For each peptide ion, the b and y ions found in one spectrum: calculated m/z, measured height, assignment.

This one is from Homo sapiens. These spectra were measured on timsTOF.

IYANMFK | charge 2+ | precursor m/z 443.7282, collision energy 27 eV
[277.155,35] [b2+]  [294.181,39] [y2+]  [348.192,20] [b3+]  [425.222,22] [y3+]  [539.265,44] [y4+]
[593.275,8] [b5+]  [610.302,100] [y5+]  [773.365,78] [y6+]

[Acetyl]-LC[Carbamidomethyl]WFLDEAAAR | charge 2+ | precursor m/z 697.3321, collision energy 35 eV
[246.156,43] [y2+]  [316.133,20] [b2+]  [317.193,13] [y3+]  [388.230,34] [y4+]  [502.212,30] [b3+]
[517.273,36] [y5+]  [632.300,59] [y6+]  [649.280,12] [b4+]  [745.384,43] [y7+]  [762.364,12] [b5+]
[877.391,11] [b6+]  [892.452,100] [y8+]  [1006.434,7] [b7+]  [1078.532,79] [y9+]  [1238.562,12] [y10+]

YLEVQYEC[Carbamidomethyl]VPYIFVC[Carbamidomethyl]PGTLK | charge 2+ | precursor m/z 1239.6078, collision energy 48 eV
[260.197,100] [y2+]  [277.155,61] [b2+]  [406.197,54] [b3+]  [418.266,49] [y4+]  [505.266,40] [b4+]
[515.319,75] [y5+]  [633.324,18] [b5+]  [675.349,16] [y6+]  [774.418,60] [y7+]  [796.388,52] [b6+]
[921.486,25] [y8+]  [925.430,58] [b7+]  [1034.570,39] [y9+]  [1085.461,49] [b8+]  [1184.529,45] [b9+]
[1294.686,50] [y11+]  [1553.786,14] [y13+]

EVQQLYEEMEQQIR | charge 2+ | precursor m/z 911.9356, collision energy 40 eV
[288.203,25] [y2+]  [357.177,53] [b3+]  [416.262,34] [y3+]  [485.235,100] [b4+]  [544.320,24] [y4+]
[598.320,75] [b5+]  [673.363,58] [y5+]  [761.383,63] [b6+]  [804.403,86] [y6+]  [890.425,24] [b7+]
[933.446,70] [y7+]  [1019.468,13] [b8+]  [1062.488,41] [y8+]  [1150.509,18] [b9+]  [1225.552,69] [y9+]
[1279.551,31] [b10+]  [1338.636,26] [y10+]  [1407.610,26] [b11+]  [1466.694,29] [y11+]  [1648.752,16] [b13+]

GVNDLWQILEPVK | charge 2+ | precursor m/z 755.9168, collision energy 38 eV
[343.234,92] [y3+]  [386.167,52] [b4+]  [472.277,37] [y4+]  [499.251,100] [b5+]  [585.361,49] [y5+]
[698.445,24] [y6+]  [813.389,25] [b7+]  [826.503,54] [y7+]  [926.473,37] [b8+]  [1012.583,43] [y8+]
[1039.557,32] [b9+]  [1125.667,35] [y9+]  [1168.600,16] [b10+]  [1240.694,22] [y10+]  [1354.737,17] [y11+]

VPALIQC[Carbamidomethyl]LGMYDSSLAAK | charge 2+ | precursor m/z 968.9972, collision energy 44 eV
[218.150,39] [y2+]  [289.187,39] [y3+]  [381.250,34] [b4+]  [402.271,60] [y4+]  [489.303,51] [y5+]
[494.334,60] [b5+]  [576.335,86] [y6+]  [622.392,53] [b6+]  [691.362,25] [y7+]  [782.423,51] [b7+]
[854.425,33] [y8+]  [895.507,93] [b8+]  [952.528,31] [b9+]  [985.466,41] [y9+]  [1042.487,39] [y10+]
[1083.569,40] [b10+]  [1155.571,40] [y11+]  [1246.632,28] [b11+]  [1315.602,67] [y12+]  [1443.661,100] [y13+]
[1556.745,64] [y14+]

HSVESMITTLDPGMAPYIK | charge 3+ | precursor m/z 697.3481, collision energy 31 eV
[392.687,11] [b7++]  [423.260,13] [y3+]  [438.736,50] [y8++]  [443.210,35] [b8++]  [453.209,17] [b4+]
[496.250,33] [y9++]  [520.313,38] [y4+]  [540.241,14] [b5+]  [591.350,16] [y5+]  [603.315,15] [y11++]
[656.316,29] [b12++]  [671.282,54] [b6+]  [684.827,19] [b13++]  [722.391,22] [y6+]  [779.412,14] [y7+]
[784.366,27] [b7+]  [785.866,16] [b15++]  [876.465,100] [y8+]  [885.413,32] [b8+]  [915.924,24] [b17++]
[986.461,26] [b9+]  [991.492,44] [y9+]  [1099.545,35] [b10+]  [1104.576,14] [y10+]  [1205.624,15] [y11+]
[1214.572,11] [b11+]  [1306.671,13] [y12+]  [1419.755,17] [y13+]

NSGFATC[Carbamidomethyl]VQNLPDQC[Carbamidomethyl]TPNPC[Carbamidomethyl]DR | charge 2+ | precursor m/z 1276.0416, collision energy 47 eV
[758.325,67] [y6+]  [837.356,100] [b8+]  [859.373,77] [y7+]  [1192.542,66] [b11+]  [1359.542,53] [y11+]

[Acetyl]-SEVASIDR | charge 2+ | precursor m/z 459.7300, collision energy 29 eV
[290.146,3] [y2+]  [358.161,3] [b3+]  [403.230,12] [y3+]  [516.230,4] [b5+]  [561.299,17] [y5+]
[629.314,3] [b6+]  [660.367,100] [y6+]  [744.341,2] [b7+]

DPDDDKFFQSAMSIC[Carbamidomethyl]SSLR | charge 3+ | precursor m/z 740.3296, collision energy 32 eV
[328.114,41] [b3+]  [368.195,29] [y6++]  [443.141,37] [b4+]  [462.267,29] [y4+]  [477.231,52] [y8++]
[554.733,52] [b9++]  [556.265,39] [y10++]  [558.168,25] [b5+]  [598.249,100] [b10++]  [622.298,35] [y5+]
[633.767,54] [b11++]  [693.829,39] [y12++]  [699.288,33] [b12++]  [735.382,40] [y6+]  [742.804,39] [b13++]
[799.346,92] [b14++]  [822.414,69] [y7+]  [833.331,17] [b7+]  [879.361,20] [b15++]  [888.924,39] [y15++]
[946.438,14] [y16++]  [953.454,43] [y8+]  [980.400,35] [b8+]  [1003.951,29] [y17++]  [1024.491,34] [y9+]
[1108.458,20] [b9+]  [1111.523,30] [y10+]  [1195.490,37] [b10+]

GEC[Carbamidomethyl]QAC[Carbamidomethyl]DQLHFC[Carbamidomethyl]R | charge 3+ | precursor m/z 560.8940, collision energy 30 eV
[335.150,58] [y2+]  [347.102,40] [b3+]  [366.684,87] [y5++]  [475.161,39] [b4+]  [482.218,77] [y3+]
[488.227,100] [y7++]  [568.242,49] [y8++]  [603.761,100] [y9++]  [619.277,84] [y4+]  [667.790,67] [y10++]
[732.361,98] [y5+]  [747.805,80] [y11++]  [860.420,24] [y6+]  [975.447,39] [y7+]  [1135.477,53] [y8+]
[1206.514,56] [y9+]

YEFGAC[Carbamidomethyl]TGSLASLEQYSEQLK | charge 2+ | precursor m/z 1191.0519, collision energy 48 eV
[388.255,25] [y3+]  [440.182,28] [b3+]  [497.203,66] [b4+]  [517.298,58] [y4+]  [568.240,27] [b5+]
[604.330,30] [y5+]  [728.271,100] [b6+]  [767.393,26] [y6+]  [829.319,50] [b7+]  [886.340,65] [b8+]
[895.452,37] [y7+]  [973.372,54] [b9+]  [1024.495,54] [y8+]  [1086.456,45] [b10+]  [1137.579,55] [y9+]
[1157.493,25] [b11+]  [1224.611,23] [y10+]  [1295.648,61] [y11+]  [1357.609,39] [b13+]  [1552.785,28] [y14+]

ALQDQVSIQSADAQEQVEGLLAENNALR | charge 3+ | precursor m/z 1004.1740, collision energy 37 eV
[359.240,53] [y3+]  [428.214,37] [b4+]  [473.283,57] [y4+]  [535.801,44] [y10++]  [556.273,13] [b5+]
[587.326,100] [y5+]  [649.857,51] [y12++]  [655.341,61] [b6+]  [716.369,22] [y6+]  [742.373,26] [b7+]
[778.407,46] [y14++]  [787.406,19] [y7+]  [855.457,36] [b8+]  [877.955,20] [y16++]  [900.490,35] [y8+]
[983.516,36] [b9+]  [1013.574,37] [y9+]  [1014.503,43] [y19++]  [1070.548,28] [b10+]  [1070.595,35] [y10+]
[1141.585,35] [b11+]  [1178.591,66] [y22++]  [1199.638,31] [y11+]  [1584.750,24] [b15+]